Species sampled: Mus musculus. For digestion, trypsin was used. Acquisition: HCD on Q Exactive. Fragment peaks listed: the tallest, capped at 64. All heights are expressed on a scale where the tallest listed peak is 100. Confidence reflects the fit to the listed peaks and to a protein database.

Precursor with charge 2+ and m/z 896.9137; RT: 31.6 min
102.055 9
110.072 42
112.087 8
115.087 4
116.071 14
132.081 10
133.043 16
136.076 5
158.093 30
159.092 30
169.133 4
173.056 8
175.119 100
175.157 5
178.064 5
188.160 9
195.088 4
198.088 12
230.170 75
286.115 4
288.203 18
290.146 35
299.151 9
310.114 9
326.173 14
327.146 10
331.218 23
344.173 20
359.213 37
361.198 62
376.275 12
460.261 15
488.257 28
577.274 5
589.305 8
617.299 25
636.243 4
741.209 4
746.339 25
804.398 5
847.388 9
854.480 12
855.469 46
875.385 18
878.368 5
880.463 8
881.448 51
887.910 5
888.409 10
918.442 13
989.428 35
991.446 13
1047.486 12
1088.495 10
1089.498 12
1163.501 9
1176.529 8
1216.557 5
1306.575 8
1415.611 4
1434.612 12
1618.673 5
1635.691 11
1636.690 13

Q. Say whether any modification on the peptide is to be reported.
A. Yes, modified as follows: a TMT 6/10/11-plex tag on the N-terminus.

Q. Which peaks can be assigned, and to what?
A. 102.055: imm(E), 112.087: imm(R-NH3), 158.093: y1-NH3, 159.092: imm(W), 175.119: y1, 230.170: tag ion, 331.218: a1, 344.173: y2-NH3, 359.213: b1, 361.198: y2, 460.261: a2, 488.257: b2, 577.274: y4, 589.305: a3, 617.299: b3, 746.339: b4, 804.398: y6, 847.388: a5, 875.385: b5, 887.910: prec-H2O 2+, 888.409: prec-NH3 2+, 918.442: y7, 989.428: b6, 1047.486: y8, 1088.495: b7, 1089.498: b7 13C, 1176.529: y9, 1216.557: b8, 1415.611: b10-NH3, 1434.612: y11

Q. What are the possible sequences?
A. [TMT6plex]-EEEEENVQSEWR (almost certain, 99%)

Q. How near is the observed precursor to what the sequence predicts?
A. Calculated m/z: 896.9130; error: +0.8 ppm.

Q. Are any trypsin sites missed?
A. Zero missed sites.

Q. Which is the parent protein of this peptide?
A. Supervillin (Svil, Q8K4L3), residues 1827 to 1838.